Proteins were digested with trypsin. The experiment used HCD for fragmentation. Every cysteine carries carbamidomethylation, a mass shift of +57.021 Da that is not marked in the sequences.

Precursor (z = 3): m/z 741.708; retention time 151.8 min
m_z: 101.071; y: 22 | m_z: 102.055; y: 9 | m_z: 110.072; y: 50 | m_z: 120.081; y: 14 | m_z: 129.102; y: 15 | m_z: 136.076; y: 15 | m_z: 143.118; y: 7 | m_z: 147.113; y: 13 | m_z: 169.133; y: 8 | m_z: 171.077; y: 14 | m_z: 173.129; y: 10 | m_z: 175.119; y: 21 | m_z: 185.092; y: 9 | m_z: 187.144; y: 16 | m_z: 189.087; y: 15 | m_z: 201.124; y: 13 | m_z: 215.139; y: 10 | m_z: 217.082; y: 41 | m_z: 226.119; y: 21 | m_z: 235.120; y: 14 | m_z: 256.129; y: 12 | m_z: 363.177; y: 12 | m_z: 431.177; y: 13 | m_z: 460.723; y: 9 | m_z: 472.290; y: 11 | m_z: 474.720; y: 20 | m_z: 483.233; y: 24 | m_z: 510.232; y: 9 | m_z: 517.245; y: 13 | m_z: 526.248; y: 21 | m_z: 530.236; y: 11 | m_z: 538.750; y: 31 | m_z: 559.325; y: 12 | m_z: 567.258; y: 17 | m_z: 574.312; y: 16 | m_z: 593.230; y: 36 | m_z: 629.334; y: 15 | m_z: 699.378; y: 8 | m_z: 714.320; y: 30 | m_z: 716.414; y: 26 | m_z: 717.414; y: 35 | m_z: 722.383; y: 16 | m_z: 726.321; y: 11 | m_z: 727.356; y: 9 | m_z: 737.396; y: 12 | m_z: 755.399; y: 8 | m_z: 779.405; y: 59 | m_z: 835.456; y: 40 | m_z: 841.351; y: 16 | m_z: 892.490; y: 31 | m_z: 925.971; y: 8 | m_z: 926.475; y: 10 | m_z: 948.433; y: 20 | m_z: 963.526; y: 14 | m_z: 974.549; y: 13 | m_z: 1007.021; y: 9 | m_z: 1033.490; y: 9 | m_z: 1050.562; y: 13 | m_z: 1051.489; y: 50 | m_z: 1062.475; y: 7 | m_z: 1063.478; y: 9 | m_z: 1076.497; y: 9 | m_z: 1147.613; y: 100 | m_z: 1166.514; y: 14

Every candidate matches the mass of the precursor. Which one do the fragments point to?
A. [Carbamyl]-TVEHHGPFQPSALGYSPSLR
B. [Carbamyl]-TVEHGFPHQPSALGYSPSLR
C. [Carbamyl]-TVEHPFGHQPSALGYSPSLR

Option B, [Carbamyl]-TVEHGFPHQPSALGYSPSLR. Looking at matched b and y ions, we get 16 for A, 19 for B and 16 for C.

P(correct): 0.99
Ions assigned:
175.119  y1 +R
472.290  y4 +PSL
559.325  y5 +S
722.383  y6 +Y
779.405  y7 +G
892.490  y8 +L
963.526  y9 +A
1050.562  y10 +S
1147.613  y11 +P
574.312  y11++
755.399  y14++ +PHQ
925.971  y17++ +HGF
510.232  b4
567.258  b5 +G
714.320  b6 +F
948.433  b8 +PH
474.720  b8++
1076.497  b9 +Q
538.750  b9++
629.334  y12-H2O++
226.119  b2-H2O
530.236  b9-NH3++
173.129  SL-CO internal
185.092  PS internal
201.124  SL internal
235.120  PH internal
256.129  PSA internal
363.177  PHQ internal
101.071  immonium Q
102.055  immonium E
110.072  immonium H
120.081  immonium F
136.076  immonium Y
926.475  y17++ iso1